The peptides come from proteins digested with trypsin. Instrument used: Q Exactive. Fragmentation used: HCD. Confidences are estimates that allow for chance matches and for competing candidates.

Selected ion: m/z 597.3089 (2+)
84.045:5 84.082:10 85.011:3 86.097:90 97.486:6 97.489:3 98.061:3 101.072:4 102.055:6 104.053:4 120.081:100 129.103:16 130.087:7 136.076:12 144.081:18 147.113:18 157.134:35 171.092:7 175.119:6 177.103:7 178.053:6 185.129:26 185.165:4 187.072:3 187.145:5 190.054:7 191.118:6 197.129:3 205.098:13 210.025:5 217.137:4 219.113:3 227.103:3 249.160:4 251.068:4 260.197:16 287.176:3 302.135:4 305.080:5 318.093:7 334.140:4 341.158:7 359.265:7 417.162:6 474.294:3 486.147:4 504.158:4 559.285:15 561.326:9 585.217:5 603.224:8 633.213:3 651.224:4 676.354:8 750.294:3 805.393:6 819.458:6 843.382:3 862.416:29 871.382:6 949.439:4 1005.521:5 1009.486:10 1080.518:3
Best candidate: LAFGEDSDVIK
Assignment confidence: confident, 99%
Close rivals: none in contention
Modifications: none | Precursor mass error: +4.8 ppm | Bond coverage: 10 of 10 | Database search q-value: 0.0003 | Measured neutral mass: 1192.603 Da | Order not fixed by the main ion series: none
Fragment annotation:
- imm. E-H2O, 84.05
- imm. K-NH3, 84.08
- imm. L/I, 86.10
- imm. E, 102.06
- imm. F, 120.08
- y1-H2O, 129.10
- y1-NH3, 130.09
- y1, 147.11
- a2, 157.13
- internal-FG-CO, 177.10
- b2, 185.13
- internal-GE, 187.07
- internal-AF-CO, 191.12
- internal-FG, 205.10
- internal-AF, 219.11
- y2, 260.20
- internal-SDV, 302.14
- internal-DSD, 318.09
- internal-FGE, 334.14
- y3, 359.27
- internal-DSDV, 417.16
- y4, 474.29
- y5, 561.33
- y6, 676.35
- y7, 805.39
- y8, 862.42
- y9, 1009.49
- y10, 1080.52